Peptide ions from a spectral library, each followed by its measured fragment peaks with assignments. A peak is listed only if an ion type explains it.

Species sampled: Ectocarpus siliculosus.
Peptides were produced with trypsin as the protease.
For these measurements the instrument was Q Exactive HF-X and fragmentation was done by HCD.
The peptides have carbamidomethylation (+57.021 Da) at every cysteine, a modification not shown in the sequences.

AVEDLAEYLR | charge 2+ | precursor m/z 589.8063
-----
86.097;100.0 <L/I immonium>
136.076;19.9 <Y immonium>
143.118;85.9 <a2>
171.113;54.1 <b2>
175.120;21.4 <y1>
451.268;15.0 <y3>
580.315;19.4 <y4>
651.346;33.7 <y5>
764.433;16.9 <y6>
879.456;24.8 <y7>
1008.497;43.1 <y8>
-----
Estimated probability: 0.99

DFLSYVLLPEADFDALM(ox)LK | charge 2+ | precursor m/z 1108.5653
-----
183.149;11.8 <internal-LP-CO>
211.144;16.2 <internal-LP>
235.107;10.8 <a2>
263.102;19.4 <b2>
332.160;9.6 <internal-SYV-H2O>
350.172;11.3 <internal-SYV>
376.184;16.1 <b3>
445.202;21.7 <b4-H2O>
591.357;14.7 <y5>
608.269;24.4 <b5-H2O>
626.280;9.3 <b5>
707.339;14.6 <b6-H2O>
725.349;27.1 <b6>
838.429;13.4 <b7>
853.448;10.2 <y7>
1039.508;8.5 <y9>
1201.609;52.0 <y11-CH4SO>
1265.608;100.0 <y11>
1314.688;10.7 <y12-CH4SO>
1378.696;21.8 <y12>
1491.797;13.9 <y13>
-----
Estimated probability: 0.99

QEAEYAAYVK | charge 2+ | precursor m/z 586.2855
-----
84.045;22.2 <E-H2O immonium>
84.081;29.5 <K-NH3 immonium>
101.072;22.0 <a1>
102.055;45.7 <E immonium>
129.102;58.7 <y1-H2O>
130.086;31.0 <y1-NH3>
136.076;100.0 <Y immonium>
147.113;72.0 <y1>
230.113;21.6 <a2>
246.181;36.3 <y2>
312.118;25.4 <b3-NH3>
480.281;25.7 <y4>
551.323;24.6 <y5>
577.280;70.3 <p-H2O++>
714.381;41.5 <y6>
745.308;23.1 <b7-H2O>
908.378;19.8 <b8-H2O>
914.455;26.6 <y8>
-----
Estimated probability: 0.99

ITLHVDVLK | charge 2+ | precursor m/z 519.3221
-----
72.082;34.3 <V immonium>
84.081;28.7 <K-NH3 immonium>
86.097;100.0 <L/I immonium>
110.072;19.4 <H immonium>
129.103;56.6 <y1-H2O>
130.087;22.8 <y1-NH3>
147.113;33.5 <y1>
187.144;25.2 <a2>
197.129;10.0 <b2-H2O>
215.139;15.0 <b2>
355.713;16.6 <y6++>
462.779;12.5 <y8++>
710.420;10.5 <y6>
-----
Estimated probability: 0.99